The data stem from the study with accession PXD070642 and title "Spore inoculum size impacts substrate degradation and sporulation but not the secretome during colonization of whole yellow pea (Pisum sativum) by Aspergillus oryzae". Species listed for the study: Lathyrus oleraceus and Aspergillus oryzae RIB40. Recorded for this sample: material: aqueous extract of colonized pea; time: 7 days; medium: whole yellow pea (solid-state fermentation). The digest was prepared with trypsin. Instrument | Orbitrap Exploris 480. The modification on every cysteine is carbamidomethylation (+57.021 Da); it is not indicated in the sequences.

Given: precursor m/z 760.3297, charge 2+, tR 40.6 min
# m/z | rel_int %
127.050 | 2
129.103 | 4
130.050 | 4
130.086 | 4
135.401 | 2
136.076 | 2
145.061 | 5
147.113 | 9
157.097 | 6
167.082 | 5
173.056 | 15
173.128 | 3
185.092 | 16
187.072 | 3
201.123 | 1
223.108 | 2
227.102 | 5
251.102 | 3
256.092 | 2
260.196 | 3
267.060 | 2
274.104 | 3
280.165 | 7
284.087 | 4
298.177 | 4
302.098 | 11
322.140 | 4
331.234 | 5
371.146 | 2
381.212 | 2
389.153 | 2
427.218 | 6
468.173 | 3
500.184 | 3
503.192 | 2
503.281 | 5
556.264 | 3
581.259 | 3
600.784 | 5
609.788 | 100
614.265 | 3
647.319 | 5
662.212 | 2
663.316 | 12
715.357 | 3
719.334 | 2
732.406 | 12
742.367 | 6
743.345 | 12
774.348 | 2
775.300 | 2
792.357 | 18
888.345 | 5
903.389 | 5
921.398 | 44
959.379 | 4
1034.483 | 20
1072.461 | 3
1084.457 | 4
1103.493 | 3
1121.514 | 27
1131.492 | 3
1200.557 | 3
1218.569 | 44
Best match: DGEPSIEECGDALK [0.99]
Modifications: only the fixed ones
Formula: C61H98N16O27S
Mass error: -3.9 ppm
Bond coverage: 11 of 13
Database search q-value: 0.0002
From protein: DNA, SC012 (AO090012000164, Q2UDI1)
Residues: 63-76
Protein's organism: Aspergillus oryzae
Observed mass: 1518.645 Da
Fragment annotation: y11++ 609.788; y11+ 1218.569; y8+ 921.398; y10+ 1121.514; y9+ 1034.483; y7+ 792.357; int PS 185.092; b2+ 173.056; y6+ 663.316; b3+ 302.098; y1+ 147.113; int PSI-H2O 280.165; int EPSI 427.218; int PS-CO 157.097; y8-H2O+ 903.389; a2+ 145.061; int EP 227.102; y3+ 331.234; y5+ 503.281; int PS-H2O 167.082; y11-H2O++ 600.784; b3-H2O+ 284.087; y1-H2O+ 129.103; y1-NH3+ 130.086; int PSI 298.177; b6-H2O+ 581.259; int PSIEE 556.264; a3+ 274.104; b5-H2O+ 468.173; int SI-CO 173.128; int GE 187.072; y2+ 260.196; y11-H2O+ 1200.557; y7-H2O+ 774.348; int SI 201.123